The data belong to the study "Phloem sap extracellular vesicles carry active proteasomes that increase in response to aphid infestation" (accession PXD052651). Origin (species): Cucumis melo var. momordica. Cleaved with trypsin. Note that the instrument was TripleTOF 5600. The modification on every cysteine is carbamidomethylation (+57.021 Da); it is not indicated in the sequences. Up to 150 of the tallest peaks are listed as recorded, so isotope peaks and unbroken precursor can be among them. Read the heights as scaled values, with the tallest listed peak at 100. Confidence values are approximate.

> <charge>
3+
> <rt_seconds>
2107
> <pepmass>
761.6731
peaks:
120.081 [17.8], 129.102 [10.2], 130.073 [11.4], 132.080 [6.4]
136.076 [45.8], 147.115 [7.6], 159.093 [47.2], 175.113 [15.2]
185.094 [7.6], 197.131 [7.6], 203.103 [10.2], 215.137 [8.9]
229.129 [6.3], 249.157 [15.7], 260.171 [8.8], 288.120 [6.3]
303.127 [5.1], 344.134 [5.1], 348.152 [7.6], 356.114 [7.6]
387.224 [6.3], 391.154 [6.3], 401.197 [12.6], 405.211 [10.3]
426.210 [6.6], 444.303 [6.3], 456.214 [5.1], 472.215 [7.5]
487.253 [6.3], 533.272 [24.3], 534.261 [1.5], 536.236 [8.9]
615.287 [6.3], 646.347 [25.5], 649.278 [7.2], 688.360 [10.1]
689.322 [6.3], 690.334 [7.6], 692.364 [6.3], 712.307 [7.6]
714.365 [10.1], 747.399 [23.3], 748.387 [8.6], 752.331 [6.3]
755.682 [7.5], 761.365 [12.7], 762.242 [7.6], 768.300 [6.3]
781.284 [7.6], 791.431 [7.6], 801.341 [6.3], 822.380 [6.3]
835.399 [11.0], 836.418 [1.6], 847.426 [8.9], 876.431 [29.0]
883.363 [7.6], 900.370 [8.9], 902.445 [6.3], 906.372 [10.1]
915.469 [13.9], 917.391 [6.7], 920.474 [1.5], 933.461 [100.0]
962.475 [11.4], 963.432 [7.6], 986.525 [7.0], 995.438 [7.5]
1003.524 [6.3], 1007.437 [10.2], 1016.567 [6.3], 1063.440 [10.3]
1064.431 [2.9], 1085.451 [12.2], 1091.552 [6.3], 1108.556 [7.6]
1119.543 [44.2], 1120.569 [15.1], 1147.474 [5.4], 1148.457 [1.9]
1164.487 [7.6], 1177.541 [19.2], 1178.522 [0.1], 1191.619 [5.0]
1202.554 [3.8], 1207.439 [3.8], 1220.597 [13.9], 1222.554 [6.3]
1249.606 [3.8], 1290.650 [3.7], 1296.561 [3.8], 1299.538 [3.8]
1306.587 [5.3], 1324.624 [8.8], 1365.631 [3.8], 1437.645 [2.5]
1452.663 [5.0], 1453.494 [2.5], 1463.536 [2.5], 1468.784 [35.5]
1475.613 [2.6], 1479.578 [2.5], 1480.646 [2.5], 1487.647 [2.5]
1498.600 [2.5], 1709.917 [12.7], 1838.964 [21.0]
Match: TTYSFEGNYTWGETIQETR
Estimated confidence: 90%
Elemental formula: C101H143N25O36
Monoisotopic mass: 2282.0128 Da
Mass error: -6.7 ppm
Bonds covered: 10 of 18
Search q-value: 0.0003
Protein match: Agglutinin domain-containing protein (E5676_scaffold266G001170, A0A5A7TF97)
Protein positions: 374-392
Observed mass: 2281.997 Da
Order not fixed by the main ion series: Y3-N8, E17-R19
Ions assigned: y8 (933.461) | W immonium (159.093) | Y immonium (136.076) | y9 (1119.543) | y7 (876.431) | y5 (646.347) | y4 (533.272) | y6 (747.399) | F immonium (120.081) | y8-H2O (915.469) | y10 (1220.597) | y2-NH3++ (130.073) | y3 (405.211) | b9 (1063.440) | b2 (203.103) | TI internal (215.137) | b8 (900.370) | b3-H2O (348.152) | TI-H2O internal (197.131) | b2-H2O (185.094) | b8-NH3 (883.363) | b10 (1164.487) | precursor-H2O+++ (755.682) | GET internal (288.120) | b10-NH3 (1147.474) | y11-H2O (1365.631) | y12-NH3 (1480.646)